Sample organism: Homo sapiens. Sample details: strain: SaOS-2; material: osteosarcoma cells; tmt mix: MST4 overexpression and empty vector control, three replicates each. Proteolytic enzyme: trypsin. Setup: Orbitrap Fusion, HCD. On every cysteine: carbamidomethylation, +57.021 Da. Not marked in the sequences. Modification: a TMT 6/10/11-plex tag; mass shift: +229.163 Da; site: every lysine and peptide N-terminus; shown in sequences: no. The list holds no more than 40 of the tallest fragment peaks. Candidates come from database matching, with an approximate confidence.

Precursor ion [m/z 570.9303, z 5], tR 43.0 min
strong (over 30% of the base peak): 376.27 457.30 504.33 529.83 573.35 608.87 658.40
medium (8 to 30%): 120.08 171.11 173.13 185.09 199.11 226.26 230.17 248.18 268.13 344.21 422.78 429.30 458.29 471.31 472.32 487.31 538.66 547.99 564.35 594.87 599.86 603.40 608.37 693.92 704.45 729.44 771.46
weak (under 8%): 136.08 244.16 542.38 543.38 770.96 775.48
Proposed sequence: KVASVDSAVAATTPTSMATVQK (confidence 99%)
Mods: only the fixed ones
Elemental formula: C115[13C]12H219N28[15N]3O39S
Matched intensity: 74%
Cleavages seen: 13 of 21
Protein: Protein CUSTOS (CUSTOS, Q96C57)
Position in protein: 199-220
Protein's organism: Homo sapiens
Assigned peaks: 171.11 (int VA), 199.11 (int TP), 230.17 (intact tag), 244.16 (y2-17^2), 344.21 (y4-17^2), 376.27 (y1), 422.78 (b4^2), 472.32 (b5^2), 487.31 (y2-17), 504.33 (y2), 529.83 (b6^2), 564.35 (b7-18^2), 573.35 (b7^2), 599.86 (b8-18^2), 603.40 (y3), 608.87 (b8^2), 658.40 (b9^2), 693.92 (b10^2), 704.45 (y4), 729.44 (b11^2), 770.96 (b12-18^2), 771.46 (b12-18^2 M+1), 775.48 (y5)